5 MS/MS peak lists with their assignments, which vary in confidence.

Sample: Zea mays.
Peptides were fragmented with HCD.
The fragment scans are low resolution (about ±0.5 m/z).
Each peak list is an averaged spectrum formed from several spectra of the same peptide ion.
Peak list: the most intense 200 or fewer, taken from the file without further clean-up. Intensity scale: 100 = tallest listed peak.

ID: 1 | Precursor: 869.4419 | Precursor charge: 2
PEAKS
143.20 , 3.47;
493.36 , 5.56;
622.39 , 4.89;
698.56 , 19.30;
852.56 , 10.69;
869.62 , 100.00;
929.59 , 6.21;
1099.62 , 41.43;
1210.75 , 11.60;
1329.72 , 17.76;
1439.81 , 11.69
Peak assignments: y6 = 698.56, y10 = 1099.62, y13-NH3 = 1439.81, b5-H2O = 493.36, b6-NH3 = 622.39, a12 or y11-NH3 = 1210.75
Peptide: APLQTQGNDDVVDLPR (0.60)

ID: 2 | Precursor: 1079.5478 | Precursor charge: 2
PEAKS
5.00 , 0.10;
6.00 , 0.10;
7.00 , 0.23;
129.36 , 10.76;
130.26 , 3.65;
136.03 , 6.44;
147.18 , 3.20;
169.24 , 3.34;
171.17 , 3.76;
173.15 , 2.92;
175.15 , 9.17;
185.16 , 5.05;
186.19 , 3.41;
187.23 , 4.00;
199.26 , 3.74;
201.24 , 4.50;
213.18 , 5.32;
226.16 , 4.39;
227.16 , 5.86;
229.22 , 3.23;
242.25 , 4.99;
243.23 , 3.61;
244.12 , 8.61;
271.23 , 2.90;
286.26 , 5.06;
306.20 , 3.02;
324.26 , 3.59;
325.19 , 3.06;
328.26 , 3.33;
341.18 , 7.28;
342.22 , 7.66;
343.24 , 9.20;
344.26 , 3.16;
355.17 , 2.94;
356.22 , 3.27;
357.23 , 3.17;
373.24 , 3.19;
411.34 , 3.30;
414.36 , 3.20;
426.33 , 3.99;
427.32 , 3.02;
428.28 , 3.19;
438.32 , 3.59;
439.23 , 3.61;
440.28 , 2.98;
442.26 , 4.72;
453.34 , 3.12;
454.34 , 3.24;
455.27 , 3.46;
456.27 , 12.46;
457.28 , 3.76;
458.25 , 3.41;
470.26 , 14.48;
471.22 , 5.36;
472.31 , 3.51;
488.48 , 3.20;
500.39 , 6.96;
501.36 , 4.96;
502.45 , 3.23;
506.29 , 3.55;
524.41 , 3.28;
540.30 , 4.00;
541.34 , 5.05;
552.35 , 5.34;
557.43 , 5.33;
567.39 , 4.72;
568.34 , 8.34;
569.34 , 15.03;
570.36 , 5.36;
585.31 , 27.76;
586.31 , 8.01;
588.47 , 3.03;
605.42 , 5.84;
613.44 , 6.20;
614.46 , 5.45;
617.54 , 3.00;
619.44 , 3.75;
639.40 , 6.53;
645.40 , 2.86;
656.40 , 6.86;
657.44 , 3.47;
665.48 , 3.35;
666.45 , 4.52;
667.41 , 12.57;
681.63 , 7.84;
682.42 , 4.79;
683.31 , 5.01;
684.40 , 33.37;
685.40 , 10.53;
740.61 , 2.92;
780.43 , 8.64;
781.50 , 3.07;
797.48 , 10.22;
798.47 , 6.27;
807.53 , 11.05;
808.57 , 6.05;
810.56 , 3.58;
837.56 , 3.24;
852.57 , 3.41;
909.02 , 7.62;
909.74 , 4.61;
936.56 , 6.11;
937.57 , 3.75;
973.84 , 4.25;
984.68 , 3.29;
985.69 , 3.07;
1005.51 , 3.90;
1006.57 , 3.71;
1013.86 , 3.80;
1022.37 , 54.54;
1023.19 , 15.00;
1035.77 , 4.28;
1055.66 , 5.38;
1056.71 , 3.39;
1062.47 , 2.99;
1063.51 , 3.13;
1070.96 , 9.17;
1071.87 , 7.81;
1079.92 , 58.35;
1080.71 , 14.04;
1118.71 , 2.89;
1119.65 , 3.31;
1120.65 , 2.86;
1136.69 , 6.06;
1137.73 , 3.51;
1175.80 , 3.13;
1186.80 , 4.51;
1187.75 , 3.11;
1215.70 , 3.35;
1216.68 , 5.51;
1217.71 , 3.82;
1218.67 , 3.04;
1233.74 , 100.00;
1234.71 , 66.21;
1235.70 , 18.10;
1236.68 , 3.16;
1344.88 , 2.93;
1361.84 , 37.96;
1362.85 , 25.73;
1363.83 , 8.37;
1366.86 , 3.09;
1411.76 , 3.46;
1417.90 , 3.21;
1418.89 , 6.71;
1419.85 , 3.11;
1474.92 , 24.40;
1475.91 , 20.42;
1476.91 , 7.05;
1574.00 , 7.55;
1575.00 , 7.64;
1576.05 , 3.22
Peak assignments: y1 +R = 175.15, y2 +M = 306.20, y4 +SI = 506.29, y5 +I = 619.44, y7 +GM = 807.53, y8 +E = 936.56, y10 +TV = 1136.69, y11 +P = 1233.74, y12 +K = 1361.84, y13 +I = 1474.92, y14 +V = 1574.00, y18^2 = 1022.37, b2 +DP = 213.18, b3 +E = 342.22, b4 +N = 456.27, b5 +E = 585.31, b6 +V = 684.40, b7 +I = 797.48, y10-H2O = 1118.71, y10-NH3 = 1119.65, y11-H2O = 1215.70, y11-NH3 = 1216.68, b3-H2O = 324.26, b4-H2O = 438.32, b4-NH3 = 439.23, b5-H2O = 567.39, b5-NH3 = 568.34, b6-H2O = 666.45, b6-NH3 = 667.41, b7-NH3 = 780.43, a2 = 185.16, a4 = 428.28, a6 = 656.40, prec-H2O^2 = 1070.96, b4 iso1 = 457.28, b5 iso1 = 586.31, b6 iso1 = 685.40, b7-NH3 iso1 = 781.50, b7 iso1 = 798.47, y7 iso1 = 808.57, y8 iso1 = 937.57, y10-NH3 iso1 = 1120.65, y10 iso1 = 1137.73, y11-NH3 iso1 = 1217.71, y11 iso1 = 1234.71, y12 iso1 = 1362.85, y13 iso1 = 1475.91, y14 iso1 = 1575.00
Peptide: DPENEVIKPTVEGMISIMR (0.99)
PTMs: none; Formula: C92H156N24O31S2; Backbone bonds with an ion: 15 of 18; Source protein: Dihydroflavonol 4-reductase (A1, P51108)

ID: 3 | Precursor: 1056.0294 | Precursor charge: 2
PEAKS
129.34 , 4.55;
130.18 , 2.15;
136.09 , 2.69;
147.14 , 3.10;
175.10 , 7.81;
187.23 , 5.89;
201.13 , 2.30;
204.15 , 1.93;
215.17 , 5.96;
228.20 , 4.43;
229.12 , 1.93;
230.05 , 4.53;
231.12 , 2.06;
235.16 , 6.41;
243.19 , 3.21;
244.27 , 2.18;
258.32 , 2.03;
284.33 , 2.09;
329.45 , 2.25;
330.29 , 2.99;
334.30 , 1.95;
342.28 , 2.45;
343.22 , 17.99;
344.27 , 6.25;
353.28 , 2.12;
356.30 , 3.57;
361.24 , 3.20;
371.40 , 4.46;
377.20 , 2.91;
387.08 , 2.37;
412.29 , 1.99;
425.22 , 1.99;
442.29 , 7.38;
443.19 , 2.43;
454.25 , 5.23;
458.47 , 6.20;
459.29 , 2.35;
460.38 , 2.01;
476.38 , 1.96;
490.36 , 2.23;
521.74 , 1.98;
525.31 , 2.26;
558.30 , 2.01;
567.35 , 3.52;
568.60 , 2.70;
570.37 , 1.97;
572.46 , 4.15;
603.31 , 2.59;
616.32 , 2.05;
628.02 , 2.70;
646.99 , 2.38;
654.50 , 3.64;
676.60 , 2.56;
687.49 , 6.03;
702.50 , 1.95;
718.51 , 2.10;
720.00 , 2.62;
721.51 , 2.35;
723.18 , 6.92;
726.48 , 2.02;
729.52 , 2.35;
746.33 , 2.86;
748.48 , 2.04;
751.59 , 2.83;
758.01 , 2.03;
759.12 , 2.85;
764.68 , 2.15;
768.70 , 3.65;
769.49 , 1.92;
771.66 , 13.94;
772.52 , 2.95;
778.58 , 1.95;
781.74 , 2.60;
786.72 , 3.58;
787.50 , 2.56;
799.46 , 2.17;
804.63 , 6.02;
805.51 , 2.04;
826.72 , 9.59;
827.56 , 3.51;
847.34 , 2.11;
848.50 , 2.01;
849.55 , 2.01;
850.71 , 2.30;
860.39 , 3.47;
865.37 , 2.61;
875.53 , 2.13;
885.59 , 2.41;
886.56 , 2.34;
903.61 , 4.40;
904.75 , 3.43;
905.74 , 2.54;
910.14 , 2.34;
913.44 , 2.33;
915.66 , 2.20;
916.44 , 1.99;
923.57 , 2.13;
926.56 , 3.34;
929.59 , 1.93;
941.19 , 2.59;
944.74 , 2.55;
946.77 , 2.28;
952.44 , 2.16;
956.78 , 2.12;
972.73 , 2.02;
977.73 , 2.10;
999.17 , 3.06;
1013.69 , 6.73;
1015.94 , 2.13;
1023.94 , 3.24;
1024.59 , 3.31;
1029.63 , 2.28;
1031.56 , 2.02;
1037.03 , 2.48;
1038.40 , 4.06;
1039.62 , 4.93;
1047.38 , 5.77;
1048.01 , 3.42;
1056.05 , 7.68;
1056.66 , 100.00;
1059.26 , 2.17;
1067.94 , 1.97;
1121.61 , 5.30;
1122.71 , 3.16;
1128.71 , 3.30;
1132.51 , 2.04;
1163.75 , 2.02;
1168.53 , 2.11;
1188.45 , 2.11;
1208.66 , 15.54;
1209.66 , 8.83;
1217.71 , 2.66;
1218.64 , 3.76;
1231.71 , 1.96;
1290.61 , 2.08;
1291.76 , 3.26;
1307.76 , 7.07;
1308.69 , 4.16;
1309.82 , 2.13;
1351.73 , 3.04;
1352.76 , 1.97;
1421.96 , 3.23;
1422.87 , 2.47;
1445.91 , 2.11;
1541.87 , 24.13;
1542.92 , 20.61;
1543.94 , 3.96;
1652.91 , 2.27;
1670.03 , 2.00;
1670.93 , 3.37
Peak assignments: y1 +R = 175.10, y4 +AVL = 458.47, y5 +N = 572.46, y7 +FE = 848.50, y10 +GSE = 1121.61, y11 +S = 1208.66, y12 +V = 1307.76, y12^2 = 654.50, y14 +PH = 1541.87, y14^2 = 771.66, y15 +Q = 1670.03, b2 +DV = 215.17, b3 +Q = 343.22, b4 +V = 442.29, b5 +Q = 570.37, b8 +PHV = 903.61, y15-NH3 = 1652.91, b4-NH3 = 425.22, a2 = 187.23, a8 = 875.53, b4 iso1 = 443.19, y4 iso1 = 459.29, y10 iso1 = 1122.71, y11 iso1 = 1209.66, y12 iso1 = 1308.69, y14 iso1 = 1542.92
Peptide: DVQVQPHVSGSEFENAVLR (0.99)
PTMs: none; Formula: C91H143N27O31; Backbone bonds with an ion: 11 of 18

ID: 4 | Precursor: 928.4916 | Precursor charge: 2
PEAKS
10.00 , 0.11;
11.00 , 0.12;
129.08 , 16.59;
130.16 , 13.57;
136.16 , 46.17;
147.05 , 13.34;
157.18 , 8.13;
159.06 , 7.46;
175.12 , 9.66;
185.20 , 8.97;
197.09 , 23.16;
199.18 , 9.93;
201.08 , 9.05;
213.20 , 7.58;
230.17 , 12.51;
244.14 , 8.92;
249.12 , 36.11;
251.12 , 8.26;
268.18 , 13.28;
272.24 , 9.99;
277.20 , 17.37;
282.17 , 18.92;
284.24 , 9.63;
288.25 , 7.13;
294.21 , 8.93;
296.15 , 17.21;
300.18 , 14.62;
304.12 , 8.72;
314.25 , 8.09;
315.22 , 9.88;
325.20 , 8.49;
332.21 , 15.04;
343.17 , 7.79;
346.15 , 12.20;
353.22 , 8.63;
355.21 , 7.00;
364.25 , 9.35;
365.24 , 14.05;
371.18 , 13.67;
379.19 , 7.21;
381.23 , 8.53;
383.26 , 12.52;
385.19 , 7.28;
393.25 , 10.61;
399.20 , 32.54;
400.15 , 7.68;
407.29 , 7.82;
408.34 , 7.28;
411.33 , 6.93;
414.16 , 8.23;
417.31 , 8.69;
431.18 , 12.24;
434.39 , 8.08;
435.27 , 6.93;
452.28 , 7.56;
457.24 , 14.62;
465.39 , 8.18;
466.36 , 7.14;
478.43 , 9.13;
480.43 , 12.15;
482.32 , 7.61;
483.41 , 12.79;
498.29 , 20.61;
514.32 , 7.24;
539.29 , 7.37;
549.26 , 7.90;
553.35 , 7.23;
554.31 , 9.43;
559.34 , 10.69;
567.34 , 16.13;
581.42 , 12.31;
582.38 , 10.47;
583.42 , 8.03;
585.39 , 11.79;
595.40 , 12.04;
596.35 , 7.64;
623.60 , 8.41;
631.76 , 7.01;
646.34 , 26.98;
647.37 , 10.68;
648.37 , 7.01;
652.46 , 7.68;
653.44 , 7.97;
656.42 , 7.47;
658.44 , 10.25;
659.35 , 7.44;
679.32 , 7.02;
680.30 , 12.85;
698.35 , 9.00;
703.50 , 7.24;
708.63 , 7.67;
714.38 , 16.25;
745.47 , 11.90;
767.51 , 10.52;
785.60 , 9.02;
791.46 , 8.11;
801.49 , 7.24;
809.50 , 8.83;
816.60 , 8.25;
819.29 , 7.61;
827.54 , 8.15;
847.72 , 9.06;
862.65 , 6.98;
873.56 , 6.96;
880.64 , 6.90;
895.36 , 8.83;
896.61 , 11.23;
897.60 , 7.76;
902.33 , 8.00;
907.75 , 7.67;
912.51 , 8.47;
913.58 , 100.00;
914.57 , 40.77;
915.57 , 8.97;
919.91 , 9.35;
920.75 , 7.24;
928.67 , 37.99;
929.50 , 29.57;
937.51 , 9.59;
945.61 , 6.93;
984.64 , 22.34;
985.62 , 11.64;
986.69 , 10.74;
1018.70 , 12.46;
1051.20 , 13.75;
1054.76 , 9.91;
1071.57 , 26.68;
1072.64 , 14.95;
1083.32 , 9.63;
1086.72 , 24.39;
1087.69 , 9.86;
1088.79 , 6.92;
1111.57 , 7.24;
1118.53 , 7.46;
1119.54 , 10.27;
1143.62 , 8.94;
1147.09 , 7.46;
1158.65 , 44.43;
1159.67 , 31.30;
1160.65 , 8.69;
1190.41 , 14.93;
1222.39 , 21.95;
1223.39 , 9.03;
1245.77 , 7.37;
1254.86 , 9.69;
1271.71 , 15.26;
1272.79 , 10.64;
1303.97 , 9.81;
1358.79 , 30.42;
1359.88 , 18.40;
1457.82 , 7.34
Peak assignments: y1 +K = 147.05, y3 +NA = 332.21, y4 +V = 431.18, y5 +Q = 559.34, y6 +S = 646.34, y7 +V = 745.47, y8 +A = 816.60, y9 +P = 913.58, y10 +A = 984.64, y11 +S = 1071.57, y12 +S = 1158.65, y13 +L = 1271.71, y14 +S = 1358.79, y15 +V = 1457.82, y17^2 +PV = 827.54, b3 +DSP = 300.18, b4 +V = 399.20, b5 +V = 498.29, b6 +S = 585.39, b7 +L = 698.35, b12 = 1111.57, y3-H2O = 314.25, y3-NH3 = 315.22, b3-H2O = 282.17, b4-H2O = 381.23, b6-H2O = 567.34, b8-H2O = 767.51, a2 = 175.12, a3 = 272.24, a4 = 371.18, b4 iso1 = 400.15, y6 iso1 = 647.37, y9 iso1 = 914.57, y10 iso1 = 985.62, y11 iso1 = 1072.64, y12 iso1 = 1159.67, y13 iso1 = 1272.79, y14 iso1 = 1359.88
Peptide: DSPVVSLSSAPAVSQVNAK (0.99)
PTMs: none; Formula: C79H134N22O29; Backbone bonds with an ion: 16 of 18

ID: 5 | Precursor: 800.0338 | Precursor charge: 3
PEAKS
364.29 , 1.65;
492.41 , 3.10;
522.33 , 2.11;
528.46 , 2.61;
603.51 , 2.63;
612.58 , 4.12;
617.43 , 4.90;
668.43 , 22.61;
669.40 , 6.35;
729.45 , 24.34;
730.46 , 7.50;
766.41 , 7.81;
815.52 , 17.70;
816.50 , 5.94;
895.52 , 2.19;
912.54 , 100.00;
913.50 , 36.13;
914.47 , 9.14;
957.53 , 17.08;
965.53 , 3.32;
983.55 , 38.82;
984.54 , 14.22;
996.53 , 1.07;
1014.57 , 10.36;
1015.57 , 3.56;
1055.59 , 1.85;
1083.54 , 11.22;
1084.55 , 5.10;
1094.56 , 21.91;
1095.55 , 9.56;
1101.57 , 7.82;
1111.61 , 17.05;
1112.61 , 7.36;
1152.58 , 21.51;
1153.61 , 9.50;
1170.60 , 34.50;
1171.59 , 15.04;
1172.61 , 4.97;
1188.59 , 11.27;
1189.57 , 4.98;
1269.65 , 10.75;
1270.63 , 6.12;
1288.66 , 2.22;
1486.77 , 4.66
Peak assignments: y6 = 668.43, y7 +F = 815.52, y8 +P = 912.54, y9 +A = 983.55, y9^2 = 492.41, y10 +Q = 1111.61, b6 = 729.45, b8 +LD = 957.53, b9 +G = 1014.57, b10 +S = 1101.57, b11 +S = 1188.59, b14 +VQA = 1486.77, y8-NH3 = 895.52, y9-H2O = 965.53, y10-NH3 = 1094.56, b9-H2O = 996.53, b10-H2O = 1083.54, b11-H2O = 1170.60, b12-H2O = 1269.65, y6 iso1 = 669.40, b6 iso1 = 730.46, y7 iso1 = 816.50, y8 iso1 = 913.50, y9 iso1 = 984.54, b9 iso1 = 1015.57, b10-H2O iso1 = 1084.55, y10-NH3 iso1 = 1095.55, y10 iso1 = 1112.61, b11-H2O iso1 = 1171.59, b11 iso1 = 1189.57, b12-H2O iso1 = 1270.63
Peptide: DSEFHLLDGSSVQAPFMSSTDK (0.90)
PTMs: none; Formula: C103H156N26O38S; Backbone bonds with an ion: 10 of 21